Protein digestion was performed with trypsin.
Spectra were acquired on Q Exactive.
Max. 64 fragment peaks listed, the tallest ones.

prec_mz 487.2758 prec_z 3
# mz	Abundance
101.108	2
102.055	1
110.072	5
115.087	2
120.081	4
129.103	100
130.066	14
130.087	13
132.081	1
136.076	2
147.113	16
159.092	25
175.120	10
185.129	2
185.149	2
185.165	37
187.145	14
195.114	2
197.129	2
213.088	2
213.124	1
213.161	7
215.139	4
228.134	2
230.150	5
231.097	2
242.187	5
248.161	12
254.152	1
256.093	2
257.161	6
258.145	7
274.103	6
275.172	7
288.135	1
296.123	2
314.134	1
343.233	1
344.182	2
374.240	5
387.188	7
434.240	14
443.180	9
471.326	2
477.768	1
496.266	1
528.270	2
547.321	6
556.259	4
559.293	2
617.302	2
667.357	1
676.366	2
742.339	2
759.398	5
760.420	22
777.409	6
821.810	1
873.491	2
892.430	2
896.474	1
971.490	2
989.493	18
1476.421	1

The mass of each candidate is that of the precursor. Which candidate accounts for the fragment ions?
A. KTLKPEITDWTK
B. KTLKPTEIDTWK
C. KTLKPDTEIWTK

Option: C; peptide: KTLKPDTEIWTK. The b and y ion matches total 9 for A, 8 for B and 12 for C.

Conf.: confident
Ions assigned:
- 101.108: a1
- 102.055: imm E
- 129.103: y1-H2O
- 130.087: y1-NH3
- 147.113: y1
- 159.092: imm W
- 213.124: b2-NH3
- 230.150: b2
- 248.161: y2
- 296.123: internal PDT-H2O
- 314.134: internal PDT
- 343.233: b3
- 344.182: internal TEI
- 434.240: y3
- 443.180: internal PDTE
- 471.326: b4
- 547.321: y4
- 556.259: internal PDTEI
- 559.293: y9^2+
- 676.366: y5
- 742.339: internal PDTEIW
- 759.398: y6-H2O
- 777.409: y6
- 892.430: y7
- 896.474: b8-NH3
- 971.490: y8-H2O
- 989.493: y8